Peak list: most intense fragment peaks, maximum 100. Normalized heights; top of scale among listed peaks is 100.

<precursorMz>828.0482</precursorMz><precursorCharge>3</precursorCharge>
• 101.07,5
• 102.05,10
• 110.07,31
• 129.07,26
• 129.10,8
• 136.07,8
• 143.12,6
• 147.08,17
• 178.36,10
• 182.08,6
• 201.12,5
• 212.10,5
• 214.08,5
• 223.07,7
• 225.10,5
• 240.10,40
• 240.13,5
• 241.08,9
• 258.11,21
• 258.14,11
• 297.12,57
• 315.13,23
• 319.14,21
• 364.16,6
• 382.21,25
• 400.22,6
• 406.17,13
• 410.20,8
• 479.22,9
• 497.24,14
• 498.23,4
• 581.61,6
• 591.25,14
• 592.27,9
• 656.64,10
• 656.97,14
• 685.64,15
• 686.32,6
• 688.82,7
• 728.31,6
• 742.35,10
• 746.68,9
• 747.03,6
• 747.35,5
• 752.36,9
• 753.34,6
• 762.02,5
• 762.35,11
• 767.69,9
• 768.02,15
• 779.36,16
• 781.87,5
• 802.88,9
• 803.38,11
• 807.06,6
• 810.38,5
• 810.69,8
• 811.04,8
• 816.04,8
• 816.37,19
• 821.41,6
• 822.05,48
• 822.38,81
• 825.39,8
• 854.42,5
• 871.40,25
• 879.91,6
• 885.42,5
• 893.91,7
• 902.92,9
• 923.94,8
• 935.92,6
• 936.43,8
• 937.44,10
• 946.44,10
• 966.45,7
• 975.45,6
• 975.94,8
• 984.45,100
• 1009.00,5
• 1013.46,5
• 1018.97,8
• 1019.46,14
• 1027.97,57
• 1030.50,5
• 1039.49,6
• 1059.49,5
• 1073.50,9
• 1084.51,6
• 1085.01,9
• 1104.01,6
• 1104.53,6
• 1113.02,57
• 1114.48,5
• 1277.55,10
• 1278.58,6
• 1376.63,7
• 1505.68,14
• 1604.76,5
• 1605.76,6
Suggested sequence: EQGLSPEHVEVYERTHGQSHY - confident
Modified residues: none
Chemical formula: C107H156N32O37
Monoisotopic mass: 2481.1309 Da
Bond coverage: 16 of 20
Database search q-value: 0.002
Source protein: Protamine-2 (PRM2, P04554)
Position in protein: 33-53
Organism: Homo sapiens
Neutral mass: 2481.123 Da
What each peak is: 182.08 [y1], 319.14 [y2], 406.17 [y3], 591.25 [y5], 728.31 [y6], 1114.48 [y9], 1277.55 [y10], 1376.63 [y11], 688.82 [y11++], 1505.68 [y12], 753.34 [y12++], 1604.76 [y13], 802.88 [y13++], 871.40 [y14++], 935.92 [y15++], 984.45 [y16++], 1027.97 [y17++], 1084.51 [y18++], 1113.02 [y19++], 742.35 [y19+++], 258.11 [b2], 315.13 [b3], 946.44 [b16++], 975.45 [y16-H2O++], 975.94 [y16-NH3++], 1018.97 [y17-H2O++], 1019.46 [y17-NH3++], 1104.01 [y19-H2O++], 240.10 [b2-H2O], 241.08 [b2-NH3], 297.12 [b3-H2O], 410.20 [b4-H2O], 497.24 [b5-H2O], 937.44 [b16-H2O++], 966.45 [b17-NH3++], 1030.50 [b18-NH3++], 1073.50 [b19-H2O++], 102.05 [a1], 822.05 [prec-H2O+++], 822.38 [prec-NH3+++], 201.12 [int LS], 225.10 [int SH], 240.13 [int GLS-H2O], 258.14 [int GLS], 364.16 [int PEH], 101.07 [immonium Q], 110.07 [immonium H], 136.07 [immonium Y], 803.38 [y13++ isotope], 936.43 [y15++ isotope], 1085.01 [y18++ isotope], 1605.76 [y13 isotope]

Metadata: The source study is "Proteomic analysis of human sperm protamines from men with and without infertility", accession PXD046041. The sample is from Homo sapiens. Recorded for this sample: material: sperm; extract: acid-extracted protamines, gel bands of protamine 1 and 2. Peptides were generated by digestion with chymotrypsin. Instrument of acquisition: Orbitrap Fusion Lumos.